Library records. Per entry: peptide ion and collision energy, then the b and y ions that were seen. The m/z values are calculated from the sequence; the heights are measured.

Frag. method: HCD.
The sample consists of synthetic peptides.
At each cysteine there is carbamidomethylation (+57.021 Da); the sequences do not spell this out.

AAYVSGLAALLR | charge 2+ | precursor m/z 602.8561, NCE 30
143.081[4] [b_2]
175.119[3] [y_1]
288.203[3] [y_2]
306.145[43] [b_3]
401.287[4] [y_3]
405.213[5] [b_4]
472.324[9] [y_4]
492.245[3] [b_5]
543.361[17] [y_5]
656.445[7] [y_6]
662.351[1] [b_7]
713.467[32] [y_7]
800.499[100] [y_8]
899.567[30] [y_9]
1062.631[6] [y_10]

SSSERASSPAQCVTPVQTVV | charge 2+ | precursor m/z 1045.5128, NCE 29
217.155[4] [y_2]
318.202[2] [y_3]
446.261[13] [y_4]
624.767[4] [b_12^2+]
642.382[44] [y_6]
674.302[3] [b_13^2+]
705.316[8] [b_7]
724.825[21] [b_14^2+]
743.430[17] [y_7]
773.352[7] [b_15^2+]
792.348[46] [b_8]
822.886[8] [b_16^2+]
886.915[12] [b_17^2+]
937.439[24] [b_18^2+]
960.438[15] [b_10]
986.973[7] [b_19^2+]
1088.497[27] [b_11]
1248.527[6] [b_12]
1298.677[9] [y_12]
1347.596[39] [b_13]
1448.643[100] [b_14]
1644.765[13] [b_16]
1772.823[3] [b_17]

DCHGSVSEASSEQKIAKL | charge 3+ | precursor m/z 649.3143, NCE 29
132.102[48] [y_1]
260.197[100] [y_2]
276.065[23] [b_2]
331.234[55] [y_3]
372.142[16] [b_7^2+]
413.124[65] [b_3]
436.664[45] [b_8^2+]
444.318[26] [y_4]
458.777[26] [y_8^2+]
470.145[26] [b_4]
472.182[45] [b_9^2+]
502.293[45] [y_9^2+]
515.698[26] [b_10^2+]
537.811[39] [y_10^2+]
557.177[32] [b_5]
572.413[35] [y_5]
645.849[19] [y_12^2+]
656.246[52] [b_6]
700.472[26] [y_6]
738.899[16] [y_14^2+]
743.278[45] [b_7]
751.812[16] [b_14^2+]
767.410[87] [y_15^2+]
808.354[61] [b_15^2+]
829.514[32] [y_7]
835.939[71] [y_16^2+]
843.873[77] [b_16^2+]
872.320[90] [b_8]
916.546[58] [y_8]
943.357[61] [b_9]
1003.578[61] [y_9]
1030.389[23] [b_10]
1074.615[23] [y_10]
1246.464[13] [b_12]
1374.523[13] [b_13]

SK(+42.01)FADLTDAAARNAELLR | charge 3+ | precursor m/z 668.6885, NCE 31
175.119[3] [y_1]
258.145[18] [b_2]
401.287[2] [y_3]
405.213[6] [b_3]
542.815[13] [y_10^2+]
600.328[2] [y_11^2+]
650.852[7] [y_12^2+]
707.394[17] [y_13^2+]
764.908[21] [y_14^2+]
800.426[42] [y_15^2+]
873.960[100] [y_16^2+]

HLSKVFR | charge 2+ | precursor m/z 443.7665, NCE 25
175.119[8] [y_1]
251.150[55] [b_2]
322.187[3] [y_2]
338.182[3] [b_3]
375.237[9] [y_6^2+]
421.256[5] [y_3]
549.351[7] [y_4]
636.383[100] [y_5]
712.414[2] [b_6]
749.467[41] [y_6]

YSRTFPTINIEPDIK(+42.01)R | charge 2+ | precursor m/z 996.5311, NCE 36
175.119[58] [y_1]
345.224[7] [y_2]
407.204[9] [b_3]
458.309[100] [y_3]
655.320[6] [b_5]
670.388[63] [y_5]
799.431[10] [y_6]
1026.558[24] [y_8]
1080.547[23] [b_9]
1139.642[9] [y_9]
1322.674[31] [b_11]
1337.742[58] [y_11]
1484.811[10] [y_12]
1534.754[55] [b_13]
1585.858[7] [y_13]

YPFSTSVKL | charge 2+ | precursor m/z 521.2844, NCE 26
132.102[7] [y_1]
260.197[13] [y_2]
261.123[14] [b_2]
359.265[1] [y_3]
391.226[3] [y_7^2+]
408.192[5] [b_3]
439.753[100] [y_8^2+]
446.297[2] [y_4]
455.737[2] [b_8^2+]
495.224[2] [b_4]
547.345[6] [y_5]
596.271[1] [b_5]
634.377[19] [y_6]
683.304[3] [b_6]
781.445[39] [y_7]
878.498[23] [y_8]
910.467[3] [b_8]

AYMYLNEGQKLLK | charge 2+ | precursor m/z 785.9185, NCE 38
147.113[17] [y_1]
235.108[100] [b_2]
260.197[12] [y_2]
366.148[30] [b_3]
373.281[10] [y_3]
465.274[2] [y_8^2+]
501.376[15] [y_4]
529.212[3] [b_4]
603.348[1] [y_10^2+]
629.434[4] [y_5]
686.456[18] [y_6]
815.499[10] [y_7]
929.541[25] [y_8]
1042.625[18] [y_9]
1205.689[10] [y_10]
1336.729[3] [y_11]

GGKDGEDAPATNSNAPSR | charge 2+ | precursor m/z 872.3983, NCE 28
175.119[3] [y_1]
243.145[7] [b_3]
358.172[17] [b_4]
359.204[19] [y_3]
415.194[4] [b_5]
430.241[6] [y_4]
544.236[17] [b_6]
631.316[7] [y_6]
659.263[30] [b_7]
730.300[38] [b_8]
745.359[8] [y_7]
815.377[16] [y_16^2+]
827.353[2] [b_9]
843.888[1] [y_17^2+]
846.406[11] [y_8]
898.390[6] [b_10]
917.444[5] [y_9]
999.438[2] [b_11]
1014.496[100] [y_10]
1085.533[44] [y_11]
1113.481[1] [b_12]
1200.560[24] [y_12]
1314.556[3] [b_14]
1329.603[4] [y_13]
1385.593[6] [b_15]
1386.624[20] [y_14]
1501.651[12] [y_15]

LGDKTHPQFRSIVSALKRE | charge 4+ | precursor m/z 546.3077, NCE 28
148.060[8] [y_1]
493.940[8] [b_13^3+]
510.963[100] [y_13^3+]
556.650[8] [y_14^3+]
590.332[17] [y_15^3+]
633.030[8] [y_16^3+]
652.341[17] [b_6]
671.373[17] [y_17^3+]
690.380[67] [y_18^3+]
703.410[8] [y_6]
765.941[17] [y_13^2+]

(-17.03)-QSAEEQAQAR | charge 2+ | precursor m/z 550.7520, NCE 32
175.119[21] [y_1]
199.071[2] [b_2]
246.156[47] [y_2]
270.108[13] [b_3]
287.159[2] [y_5^2+]
374.215[46] [y_3]
399.151[30] [b_4]
416.201[1] [y_7^2+]
445.252[100] [y_4]
528.194[13] [b_5]
573.310[90] [y_5]
656.252[4] [b_6]
702.353[90] [y_6]
727.289[9] [b_7]
831.396[13] [y_7]
926.385[2] [b_9]

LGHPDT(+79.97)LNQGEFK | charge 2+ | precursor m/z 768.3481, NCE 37
147.113[35] [y_1]
171.113[8] [b_2]
294.181[45] [y_2]
308.172[100] [b_3]
405.224[9] [b_4]
480.245[16] [y_4]
608.304[14] [y_5]
722.347[19] [y_6]
835.431[22] [y_7]
1228.525[6] [y_10]

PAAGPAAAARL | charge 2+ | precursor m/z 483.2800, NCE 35
132.102[1] [y_1]
169.097[90] [b_2]
240.134[34] [b_3]
288.203[2] [y_2]
297.156[21] [b_4]
335.206[16] [y_7^2+]
359.240[5] [y_3]
363.716[3] [y_8^2+]
394.208[3] [b_5]
417.733[2] [b_10^2+]
430.277[13] [y_4]
465.246[2] [b_6]
501.314[19] [y_5]
536.283[1] [b_7]
572.352[16] [y_6]
669.404[61] [y_7]
726.426[71] [y_8]
797.463[100] [y_9]
868.500[62] [y_10]

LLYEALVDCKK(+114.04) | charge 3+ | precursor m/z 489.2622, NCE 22
227.175[26] [b_2]
332.658[4] [y_4^2+]
382.192[8] [y_5^2+]
389.251[1] [y_2]
390.239[2] [b_3]
438.734[2] [y_6^2+]
474.253[8] [y_7^2+]
519.281[1] [b_4]
538.774[7] [y_8^2+]
549.281[8] [y_3]
590.318[15] [b_5]
620.306[100] [y_9^2+]
664.308[41] [y_4]
676.848[24] [y_10^2+]
703.403[15] [b_6]
763.377[22] [y_5]
876.461[7] [y_6]
947.498[12] [y_7]
1076.541[2] [y_8]